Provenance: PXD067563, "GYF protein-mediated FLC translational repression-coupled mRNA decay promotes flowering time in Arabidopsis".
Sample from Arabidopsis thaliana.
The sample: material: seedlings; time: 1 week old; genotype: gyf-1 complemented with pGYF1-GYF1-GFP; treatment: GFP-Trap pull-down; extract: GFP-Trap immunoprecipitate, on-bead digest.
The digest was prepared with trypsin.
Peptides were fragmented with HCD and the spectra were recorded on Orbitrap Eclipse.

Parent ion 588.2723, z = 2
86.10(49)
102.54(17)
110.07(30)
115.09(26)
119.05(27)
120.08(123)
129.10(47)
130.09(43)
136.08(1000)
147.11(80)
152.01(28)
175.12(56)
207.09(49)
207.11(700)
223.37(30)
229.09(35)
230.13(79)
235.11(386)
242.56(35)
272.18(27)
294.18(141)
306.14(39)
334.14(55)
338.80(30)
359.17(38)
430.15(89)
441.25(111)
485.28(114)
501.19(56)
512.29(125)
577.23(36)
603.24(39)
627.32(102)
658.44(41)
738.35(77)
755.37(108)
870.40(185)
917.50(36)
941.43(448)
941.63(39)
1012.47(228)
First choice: YAADQDAFFK
Chance of being right: 0.99
Elemental formula: C55H74N12O17
Error: +0.5 ppm
Explained intensity: 82%
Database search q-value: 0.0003
Measured neutral mass: 1174.530 Da
Explained peaks:
- imm(F), 120.08
- y_1-H2O, 129.10
- y_1-NH3, 130.09
- imm(Y), 136.08
- y_1, 147.11
- a_2, 207.11
- b_2, 235.11
- y_2, 294.18
- b_3, 306.14
- int DAF, 334.14
- int ADQD, 430.15
- y_3, 441.25
- y_4, 512.29
- y_5, 627.32
- y_6-NH3, 738.35
- y_6, 755.37
- y_7, 870.40
- y_8, 941.43
- y_9, 1012.47